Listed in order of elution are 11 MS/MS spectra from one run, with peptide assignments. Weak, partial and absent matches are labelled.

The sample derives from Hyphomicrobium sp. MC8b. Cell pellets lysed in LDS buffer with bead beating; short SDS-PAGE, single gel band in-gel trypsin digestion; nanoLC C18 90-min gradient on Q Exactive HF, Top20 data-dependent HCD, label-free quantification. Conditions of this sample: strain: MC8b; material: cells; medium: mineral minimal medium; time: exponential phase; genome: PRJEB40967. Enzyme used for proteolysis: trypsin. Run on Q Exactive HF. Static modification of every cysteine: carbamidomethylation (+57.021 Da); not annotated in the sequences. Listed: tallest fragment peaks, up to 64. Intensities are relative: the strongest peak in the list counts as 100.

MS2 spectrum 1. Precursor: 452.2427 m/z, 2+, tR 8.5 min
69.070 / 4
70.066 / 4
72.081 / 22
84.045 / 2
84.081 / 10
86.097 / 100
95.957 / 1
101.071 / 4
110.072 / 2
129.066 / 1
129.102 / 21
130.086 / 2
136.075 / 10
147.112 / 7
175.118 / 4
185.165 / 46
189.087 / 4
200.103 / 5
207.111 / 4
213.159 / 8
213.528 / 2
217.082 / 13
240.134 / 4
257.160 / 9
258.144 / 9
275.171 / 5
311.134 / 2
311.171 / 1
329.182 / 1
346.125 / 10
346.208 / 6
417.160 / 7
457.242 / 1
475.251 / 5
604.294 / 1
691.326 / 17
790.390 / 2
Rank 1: VLSEAEAGK
P(correct): 85%
Mods: none | Precursor error: -0.1 ppm | Explained intensity: 83%
Identified fragments:
69.070 / 4 none
70.066 / 4 none
72.081 / 22 immonium V
84.045 / 2 immonium E-H2O
84.081 / 10 immonium K-NH3
86.097 / 100 immonium L/I
95.957 / 1 none
101.071 / 4 int(AG-CO)
110.072 / 2 none
129.066 / 1 int(AG)
129.102 / 21 y1-H2O
130.086 / 2 y1-NH3
136.075 / 10 none
147.112 / 7 y1
175.118 / 4 none
185.165 / 46 a2
189.087 / 4 int(SE-CO)
200.103 / 5 none
207.111 / 4 none
213.159 / 8 b2
213.528 / 2 none
217.082 / 13 int(SE)
240.134 / 4 none
257.160 / 9 y3-H2O
258.144 / 9 y3-NH3
275.171 / 5 y3
311.134 / 2 none
311.171 / 1 none
329.182 / 1 none
346.125 / 10 none
346.208 / 6 none
417.160 / 7 int(SEAE)
457.242 / 1 y5-H2O
475.251 / 5 y5
604.294 / 1 y6
691.326 / 17 y7
790.390 / 2 none

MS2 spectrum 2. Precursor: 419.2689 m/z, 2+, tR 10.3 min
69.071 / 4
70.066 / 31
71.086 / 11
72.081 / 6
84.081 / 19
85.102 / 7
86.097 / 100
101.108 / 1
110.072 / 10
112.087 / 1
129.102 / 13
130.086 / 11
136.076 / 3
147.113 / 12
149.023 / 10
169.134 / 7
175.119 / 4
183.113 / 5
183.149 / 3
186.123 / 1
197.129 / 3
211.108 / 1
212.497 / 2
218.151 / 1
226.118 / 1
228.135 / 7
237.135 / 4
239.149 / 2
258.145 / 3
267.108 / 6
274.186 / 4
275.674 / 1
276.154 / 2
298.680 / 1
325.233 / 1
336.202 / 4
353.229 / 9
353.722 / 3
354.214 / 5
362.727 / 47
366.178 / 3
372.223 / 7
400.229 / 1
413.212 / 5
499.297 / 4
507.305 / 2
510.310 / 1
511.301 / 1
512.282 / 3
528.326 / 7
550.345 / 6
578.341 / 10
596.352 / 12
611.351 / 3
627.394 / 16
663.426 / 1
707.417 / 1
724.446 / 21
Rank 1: IPVRPGAK
P(correct): 95%
Mods: none | Precursor error: +0.0 ppm | Explained intensity: 72%
Identified fragments:
69.071 / 4 none
70.066 / 31 immonium P
71.086 / 11 none
72.081 / 6 immonium V
84.081 / 19 immonium K-NH3
85.102 / 7 none
86.097 / 100 immonium L/I
101.108 / 1 immonium K
110.072 / 10 none
112.087 / 1 immonium R-NH3
129.102 / 13 y1-H2O
130.086 / 11 y1-NH3
136.076 / 3 none
147.113 / 12 y1
149.023 / 10 none
169.134 / 7 int(PV-CO)
175.119 / 4 none
183.113 / 5 none
183.149 / 3 a2
186.123 / 1 none
197.129 / 3 int(PV)
211.108 / 1 none
212.497 / 2 none
218.151 / 1 y2
226.118 / 1 int(PGA)
228.135 / 7 none
237.135 / 4 none
239.149 / 2 none
258.145 / 3 y3-NH3
267.108 / 6 none
274.186 / 4 none
275.674 / 1 none
276.154 / 2 none
298.680 / 1 none
325.233 / 1 none
336.202 / 4 none
353.229 / 9 int(PVR)
353.722 / 3 none
354.214 / 5 y7-NH3(2+)
362.727 / 47 y7(2+)
366.178 / 3 none
372.223 / 7 y4
400.229 / 1 none
413.212 / 5 none
499.297 / 4 none
507.305 / 2 int(PVRPG)
510.310 / 1 none
511.301 / 1 y5-NH3
512.282 / 3 none
528.326 / 7 y5
550.345 / 6 none
578.341 / 10 int(PVRPGA)
596.352 / 12 none
611.351 / 3 none
627.394 / 16 y6
663.426 / 1 none
707.417 / 1 y7-NH3
724.446 / 21 y7

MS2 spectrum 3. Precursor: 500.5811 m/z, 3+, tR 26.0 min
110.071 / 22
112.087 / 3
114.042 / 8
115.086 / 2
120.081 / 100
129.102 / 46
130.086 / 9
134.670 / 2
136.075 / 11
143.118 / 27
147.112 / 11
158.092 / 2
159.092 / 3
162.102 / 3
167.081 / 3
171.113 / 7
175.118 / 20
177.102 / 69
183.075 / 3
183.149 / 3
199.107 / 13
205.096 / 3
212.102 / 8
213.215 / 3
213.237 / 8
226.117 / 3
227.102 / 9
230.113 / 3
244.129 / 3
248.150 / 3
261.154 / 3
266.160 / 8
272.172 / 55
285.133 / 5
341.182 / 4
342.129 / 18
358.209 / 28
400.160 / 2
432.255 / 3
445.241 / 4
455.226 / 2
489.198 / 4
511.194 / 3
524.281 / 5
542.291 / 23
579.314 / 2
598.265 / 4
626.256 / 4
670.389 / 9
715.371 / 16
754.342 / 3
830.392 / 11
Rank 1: GFPEDFHKPSPNK
P(correct): 98%
Mods: none | Precursor error: +0.7 ppm | Explained intensity: 65%
Identified fragments:
110.071 / 22 immonium H
112.087 / 3 none
114.042 / 8 none
115.086 / 2 none
120.081 / 100 immonium F
129.102 / 46 y1-H2O
130.086 / 9 y1-NH3
134.670 / 2 none
136.075 / 11 none
143.118 / 27 none
147.112 / 11 y1
158.092 / 2 none
159.092 / 3 none
162.102 / 3 none
167.081 / 3 none
171.113 / 7 none
175.118 / 20 none
177.102 / 69 a2
183.075 / 3 none
183.149 / 3 none
199.107 / 13 int(PE-CO)
205.096 / 3 b2
212.102 / 8 int(PN)
213.215 / 3 none
213.237 / 8 none
226.117 / 3 none
227.102 / 9 int(PE)
230.113 / 3 none
244.129 / 3 y2-NH3
248.150 / 3 none
261.154 / 3 y2
266.160 / 8 int(HK)
272.172 / 55 none
285.133 / 5 int(FH)
341.182 / 4 y3-NH3
342.129 / 18 int(PED)
358.209 / 28 y3
400.160 / 2 int(DFH)
432.255 / 3 none
445.241 / 4 y4
455.226 / 2 none
489.198 / 4 int(FPED)
511.194 / 3 none
524.281 / 5 y5-H2O
542.291 / 23 y5
579.314 / 2 none
598.265 / 4 none
626.256 / 4 int(PEDFH)
670.389 / 9 y6
715.371 / 16 none
754.342 / 3 none
830.392 / 11 none

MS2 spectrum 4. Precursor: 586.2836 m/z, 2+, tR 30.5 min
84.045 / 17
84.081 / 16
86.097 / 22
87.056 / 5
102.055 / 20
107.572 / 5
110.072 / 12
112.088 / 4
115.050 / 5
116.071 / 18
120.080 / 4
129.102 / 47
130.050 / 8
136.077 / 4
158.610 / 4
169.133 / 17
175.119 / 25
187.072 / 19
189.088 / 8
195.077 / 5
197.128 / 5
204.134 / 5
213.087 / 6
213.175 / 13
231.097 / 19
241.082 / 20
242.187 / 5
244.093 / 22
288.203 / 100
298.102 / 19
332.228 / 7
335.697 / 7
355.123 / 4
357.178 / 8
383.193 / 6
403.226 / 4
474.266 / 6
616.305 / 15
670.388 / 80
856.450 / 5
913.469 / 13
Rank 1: EEGGEPVADIR
P(correct): 99%
Mods: none | Precursor error: +0.8 ppm | Explained intensity: 70%
Identified fragments:
84.045 / 17 immonium E-H2O
84.081 / 16 none
86.097 / 22 immonium L/I
87.056 / 5 int(GG-CO)
102.055 / 20 a1
107.572 / 5 none
110.072 / 12 none
112.088 / 4 immonium R-NH3
115.050 / 5 int(GG)
116.071 / 18 none
120.080 / 4 none
129.102 / 47 none
130.050 / 8 none
136.077 / 4 none
158.610 / 4 none
169.133 / 17 int(PV-CO)
175.119 / 25 y1
187.072 / 19 int(EG)
189.088 / 8 none
195.077 / 5 none
197.128 / 5 int(PV)
204.134 / 5 none
213.087 / 6 none
213.175 / 13 none
231.097 / 19 a2
241.082 / 20 b2-H2O
242.187 / 5 none
244.093 / 22 int(EGG)
288.203 / 100 y2
298.102 / 19 b3-H2O
332.228 / 7 none
335.697 / 7 y6(2+)
355.123 / 4 b4-H2O
357.178 / 8 none
383.193 / 6 int(GEPV)
403.226 / 4 y3
474.266 / 6 y4
616.305 / 15 none
670.388 / 80 y6
856.450 / 5 y8
913.469 / 13 y9

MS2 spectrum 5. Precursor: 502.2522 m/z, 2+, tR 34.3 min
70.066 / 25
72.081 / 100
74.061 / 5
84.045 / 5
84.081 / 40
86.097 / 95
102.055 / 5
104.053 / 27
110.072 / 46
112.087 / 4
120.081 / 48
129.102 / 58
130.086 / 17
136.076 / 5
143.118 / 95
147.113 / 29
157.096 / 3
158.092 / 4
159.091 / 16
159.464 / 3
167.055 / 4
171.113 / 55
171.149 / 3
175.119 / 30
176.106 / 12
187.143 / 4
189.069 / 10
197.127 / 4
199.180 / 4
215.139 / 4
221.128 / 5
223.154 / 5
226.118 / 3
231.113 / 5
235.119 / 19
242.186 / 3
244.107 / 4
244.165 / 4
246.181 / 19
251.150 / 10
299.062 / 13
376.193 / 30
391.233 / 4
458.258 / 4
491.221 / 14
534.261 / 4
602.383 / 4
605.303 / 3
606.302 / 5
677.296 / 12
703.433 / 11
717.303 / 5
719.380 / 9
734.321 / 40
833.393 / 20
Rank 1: AVVGWDSNR
P(correct): 95%
Mods: none | Precursor error: +1.5 ppm | Explained intensity: 48%
Identified fragments:
70.066 / 25 none
72.081 / 100 immonium V
74.061 / 5 none
84.045 / 5 none
84.081 / 40 none
86.097 / 95 none
102.055 / 5 none
104.053 / 27 none
110.072 / 46 none
112.087 / 4 immonium R-NH3
120.081 / 48 none
129.102 / 58 int(VG-CO)
130.086 / 17 none
136.076 / 5 none
143.118 / 95 a2
147.113 / 29 none
157.096 / 3 int(VG)
158.092 / 4 y1-NH3
159.091 / 16 immonium W
159.464 / 3 none
167.055 / 4 none
171.113 / 55 b2
171.149 / 3 none
175.119 / 30 y1
176.106 / 12 none
187.143 / 4 none
189.069 / 10 none
197.127 / 4 none
199.180 / 4 none
215.139 / 4 none
221.128 / 5 none
223.154 / 5 none
226.118 / 3 none
231.113 / 5 none
235.119 / 19 none
242.186 / 3 a3
244.107 / 4 int(GW)
244.165 / 4 none
246.181 / 19 none
251.150 / 10 none
299.062 / 13 none
376.193 / 30 y3
391.233 / 4 none
458.258 / 4 none
491.221 / 14 y4
534.261 / 4 none
602.383 / 4 none
605.303 / 3 none
606.302 / 5 none
677.296 / 12 y5
703.433 / 11 none
717.303 / 5 none
719.380 / 9 none
734.321 / 40 y6
833.393 / 20 y7

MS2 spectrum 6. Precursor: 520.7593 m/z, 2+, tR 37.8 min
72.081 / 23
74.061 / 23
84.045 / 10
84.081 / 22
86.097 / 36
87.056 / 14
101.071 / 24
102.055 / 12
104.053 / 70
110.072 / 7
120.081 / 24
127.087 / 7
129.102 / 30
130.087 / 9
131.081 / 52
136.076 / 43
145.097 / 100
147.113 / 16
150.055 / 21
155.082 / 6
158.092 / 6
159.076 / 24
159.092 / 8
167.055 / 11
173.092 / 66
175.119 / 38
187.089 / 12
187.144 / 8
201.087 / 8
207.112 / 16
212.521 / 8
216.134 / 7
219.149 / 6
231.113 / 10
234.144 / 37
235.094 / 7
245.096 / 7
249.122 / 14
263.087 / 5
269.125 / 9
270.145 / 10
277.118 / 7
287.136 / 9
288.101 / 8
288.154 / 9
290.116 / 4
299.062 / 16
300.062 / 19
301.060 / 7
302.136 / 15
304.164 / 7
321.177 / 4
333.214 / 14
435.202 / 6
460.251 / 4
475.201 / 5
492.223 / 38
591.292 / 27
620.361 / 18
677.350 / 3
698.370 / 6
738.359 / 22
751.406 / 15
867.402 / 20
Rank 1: no peptide assigned
A peptide near this m/z would explain some peaks: TAEFVGMER (2+), giving b2 173.09, y1 175.12, b3 302.14, y2 304.16, y3 435.20, y4 492.22, y5 591.29, y6 738.36, y7 867.40

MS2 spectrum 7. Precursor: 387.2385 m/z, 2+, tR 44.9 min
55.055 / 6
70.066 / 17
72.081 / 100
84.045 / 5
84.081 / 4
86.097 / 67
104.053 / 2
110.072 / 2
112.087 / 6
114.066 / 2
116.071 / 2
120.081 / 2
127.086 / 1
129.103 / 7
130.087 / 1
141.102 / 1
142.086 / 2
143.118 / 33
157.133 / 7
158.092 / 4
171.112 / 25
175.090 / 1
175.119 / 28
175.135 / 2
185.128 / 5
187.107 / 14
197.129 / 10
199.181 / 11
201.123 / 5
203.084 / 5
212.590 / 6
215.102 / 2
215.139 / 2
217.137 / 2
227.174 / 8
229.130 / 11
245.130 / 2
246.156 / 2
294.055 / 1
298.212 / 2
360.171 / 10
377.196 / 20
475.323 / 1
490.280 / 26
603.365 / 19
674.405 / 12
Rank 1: LGIPFAR
P(correct): 50%
Identified fragments:
55.055 / 6 none
70.066 / 17 immonium P
72.081 / 100 none
84.045 / 5 none
84.081 / 4 none
86.097 / 67 immonium L/I
104.053 / 2 none
110.072 / 2 none
112.087 / 6 immonium R-NH3
114.066 / 2 none
116.071 / 2 none
120.081 / 2 immonium F
127.086 / 1 none
129.103 / 7 none
130.087 / 1 none
141.102 / 1 none
142.086 / 2 none
143.118 / 33 a2
157.133 / 7 none
158.092 / 4 y1-NH3
171.112 / 25 b2
175.090 / 1 none
175.119 / 28 y1
175.135 / 2 none
185.128 / 5 none
187.107 / 14 none
197.129 / 10 none
199.181 / 11 none
201.123 / 5 none
203.084 / 5 none
212.590 / 6 none
215.102 / 2 none
215.139 / 2 none
217.137 / 2 none
227.174 / 8 none
229.130 / 11 y2-NH3
245.130 / 2 int(PF)
246.156 / 2 y2
294.055 / 1 none
298.212 / 2 none
360.171 / 10 none
377.196 / 20 none
475.323 / 1 none
490.280 / 26 y4
603.365 / 19 y5
674.405 / 12 none

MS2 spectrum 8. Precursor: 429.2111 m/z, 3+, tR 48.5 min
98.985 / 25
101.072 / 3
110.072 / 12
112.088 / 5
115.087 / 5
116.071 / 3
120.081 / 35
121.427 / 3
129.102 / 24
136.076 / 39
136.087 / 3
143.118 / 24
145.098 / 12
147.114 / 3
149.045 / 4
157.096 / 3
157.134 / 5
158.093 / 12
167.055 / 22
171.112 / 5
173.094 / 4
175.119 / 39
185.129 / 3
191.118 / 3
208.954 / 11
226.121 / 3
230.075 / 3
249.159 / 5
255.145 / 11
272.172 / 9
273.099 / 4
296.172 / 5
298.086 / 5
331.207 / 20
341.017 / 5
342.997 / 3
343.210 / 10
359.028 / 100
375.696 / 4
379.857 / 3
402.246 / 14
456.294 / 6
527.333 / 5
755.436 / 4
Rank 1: unidentified

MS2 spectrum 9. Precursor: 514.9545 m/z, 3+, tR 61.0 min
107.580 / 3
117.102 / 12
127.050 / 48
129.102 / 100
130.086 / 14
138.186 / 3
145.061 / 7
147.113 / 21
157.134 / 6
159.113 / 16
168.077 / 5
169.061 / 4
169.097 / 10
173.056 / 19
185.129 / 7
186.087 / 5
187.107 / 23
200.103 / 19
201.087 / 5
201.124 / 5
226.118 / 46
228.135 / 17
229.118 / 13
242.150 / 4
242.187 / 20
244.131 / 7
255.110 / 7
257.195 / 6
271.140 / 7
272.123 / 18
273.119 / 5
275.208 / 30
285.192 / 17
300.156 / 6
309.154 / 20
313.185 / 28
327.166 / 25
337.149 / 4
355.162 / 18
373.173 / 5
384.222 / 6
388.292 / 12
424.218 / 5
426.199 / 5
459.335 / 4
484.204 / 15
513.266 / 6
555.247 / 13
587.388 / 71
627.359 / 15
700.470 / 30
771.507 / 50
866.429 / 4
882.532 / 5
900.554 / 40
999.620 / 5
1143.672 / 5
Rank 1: no confident match

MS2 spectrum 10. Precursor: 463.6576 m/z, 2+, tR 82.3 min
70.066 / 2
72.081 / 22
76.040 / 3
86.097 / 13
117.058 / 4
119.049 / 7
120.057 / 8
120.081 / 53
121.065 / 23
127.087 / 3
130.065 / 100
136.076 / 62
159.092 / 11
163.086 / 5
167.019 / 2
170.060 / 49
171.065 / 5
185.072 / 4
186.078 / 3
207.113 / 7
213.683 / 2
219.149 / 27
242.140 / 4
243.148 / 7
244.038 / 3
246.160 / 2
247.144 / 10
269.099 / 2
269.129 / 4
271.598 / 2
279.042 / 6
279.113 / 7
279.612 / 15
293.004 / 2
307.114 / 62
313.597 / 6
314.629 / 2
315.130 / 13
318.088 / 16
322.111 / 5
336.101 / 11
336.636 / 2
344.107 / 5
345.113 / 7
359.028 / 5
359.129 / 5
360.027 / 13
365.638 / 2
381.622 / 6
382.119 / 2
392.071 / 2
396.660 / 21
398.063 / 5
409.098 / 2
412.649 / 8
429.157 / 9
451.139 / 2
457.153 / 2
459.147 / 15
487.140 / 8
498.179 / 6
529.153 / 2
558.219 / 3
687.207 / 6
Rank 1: no peptide assigned

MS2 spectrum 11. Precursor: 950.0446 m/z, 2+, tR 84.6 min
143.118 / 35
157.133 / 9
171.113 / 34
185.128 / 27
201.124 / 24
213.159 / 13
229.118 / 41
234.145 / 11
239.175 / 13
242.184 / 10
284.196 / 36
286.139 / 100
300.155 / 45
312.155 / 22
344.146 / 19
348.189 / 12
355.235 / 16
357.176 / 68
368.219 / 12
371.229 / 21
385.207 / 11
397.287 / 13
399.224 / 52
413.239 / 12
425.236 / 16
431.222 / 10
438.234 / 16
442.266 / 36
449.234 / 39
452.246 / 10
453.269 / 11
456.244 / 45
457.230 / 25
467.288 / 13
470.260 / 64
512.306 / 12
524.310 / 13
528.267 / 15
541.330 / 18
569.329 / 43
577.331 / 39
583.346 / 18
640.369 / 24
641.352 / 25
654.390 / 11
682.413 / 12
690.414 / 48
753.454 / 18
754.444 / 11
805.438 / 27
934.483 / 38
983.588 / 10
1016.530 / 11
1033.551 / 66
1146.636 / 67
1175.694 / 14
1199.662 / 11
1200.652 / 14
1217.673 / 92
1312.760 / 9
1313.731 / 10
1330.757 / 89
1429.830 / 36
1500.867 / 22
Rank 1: unidentified